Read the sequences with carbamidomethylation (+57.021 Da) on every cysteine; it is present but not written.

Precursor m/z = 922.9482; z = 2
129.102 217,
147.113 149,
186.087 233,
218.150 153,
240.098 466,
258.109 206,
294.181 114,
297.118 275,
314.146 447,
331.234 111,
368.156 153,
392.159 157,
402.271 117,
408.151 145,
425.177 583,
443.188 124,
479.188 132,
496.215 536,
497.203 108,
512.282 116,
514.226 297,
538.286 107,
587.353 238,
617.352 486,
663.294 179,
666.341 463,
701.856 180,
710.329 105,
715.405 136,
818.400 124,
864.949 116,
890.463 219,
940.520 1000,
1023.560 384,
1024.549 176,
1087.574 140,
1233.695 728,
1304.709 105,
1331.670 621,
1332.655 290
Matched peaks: 147.113 [y1], 218.150 [y2], 331.234 [y3], 402.271 [y4], 587.353 [y6], 715.405 [y7], 940.520 [y9], 1331.670 [y12], 666.341 [y12 2+], 701.856 [y13 2+], 258.109 [b2], 443.188 [b4], 514.226 [b5], 129.102 [y1-H2O], 1023.560 [y10-H3PO4], 512.282 [y10-H3PO4 2+], 1233.695 [y12-H3PO4], 617.352 [y12-H3PO4 2+], 240.098 [b2-H2O], 297.118 [b3-H2O], 425.177 [b4-H2O], 496.215 [b5-H2O], 497.203 [b5-NH3], 186.087 [QG internal], 314.146 [QGQ internal], 392.159 [PIT(+79.97) internal]
Hits:
* EQGQAPIT(+79.97)PQQGQALAK (confidence 0.99)
Modifications: phosphorylation on T8
Formula: C75H126N23O29P
Theoretical neutral mass: 1843.8829 Da
Protein match: Rho-related GTP-binding protein RhoG (RHOG, P84095)
Neutral mass: 1843.882 Da
Order not fixed by the main ion series: E1-Q2, G3-Q4, P6-T8, P9-Q10, G12-Q13

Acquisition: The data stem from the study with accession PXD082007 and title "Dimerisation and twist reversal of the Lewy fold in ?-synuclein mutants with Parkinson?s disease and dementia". Taxon: Homo sapiens. Sample details: material: brain; extract: sarkosyl-insoluble fraction; clinical group: Parkinson's disease; method: label-free LC-MS/MS, Q Exactive Plus. Enzyme: trypsin. Method used for fragmentation: HCD.